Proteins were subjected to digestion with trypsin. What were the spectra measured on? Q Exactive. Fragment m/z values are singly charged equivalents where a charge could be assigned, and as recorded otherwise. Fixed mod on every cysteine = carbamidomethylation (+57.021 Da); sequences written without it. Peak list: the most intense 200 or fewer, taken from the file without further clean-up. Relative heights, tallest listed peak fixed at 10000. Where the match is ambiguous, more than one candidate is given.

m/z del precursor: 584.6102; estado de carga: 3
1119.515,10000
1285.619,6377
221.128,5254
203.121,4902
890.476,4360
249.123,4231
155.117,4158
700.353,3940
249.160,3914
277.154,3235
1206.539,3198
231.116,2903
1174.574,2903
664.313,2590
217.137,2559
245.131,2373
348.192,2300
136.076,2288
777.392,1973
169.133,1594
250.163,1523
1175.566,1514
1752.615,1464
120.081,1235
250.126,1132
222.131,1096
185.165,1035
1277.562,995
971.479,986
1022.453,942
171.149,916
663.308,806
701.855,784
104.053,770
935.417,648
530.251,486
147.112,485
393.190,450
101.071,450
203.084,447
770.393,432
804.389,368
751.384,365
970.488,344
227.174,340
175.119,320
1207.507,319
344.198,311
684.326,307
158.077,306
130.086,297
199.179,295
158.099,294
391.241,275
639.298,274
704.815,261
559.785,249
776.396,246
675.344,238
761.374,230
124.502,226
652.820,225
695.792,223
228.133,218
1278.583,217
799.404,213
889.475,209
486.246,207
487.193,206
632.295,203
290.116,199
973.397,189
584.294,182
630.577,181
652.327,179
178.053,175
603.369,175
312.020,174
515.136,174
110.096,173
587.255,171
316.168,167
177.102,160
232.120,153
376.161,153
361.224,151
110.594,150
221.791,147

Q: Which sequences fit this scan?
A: VMLMASPSMEDLYHK
Estimated probability: 0.99
Other candidates: -

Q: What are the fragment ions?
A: 104.053 imm. M, 130.086 y1-17, 136.076 imm. Y, 147.112 y1, 203.121 a2, 231.116 b2, 232.120 b2 iso1, 290.116 int MAS, 316.168 int LMA, 344.198 b3, 639.298 y11^2, 675.344 y5, 704.815 y12^2, 804.389 y6, 935.417 y7, 1022.453 y8, 1119.515 y9, 1206.539 y10, 1277.562 y11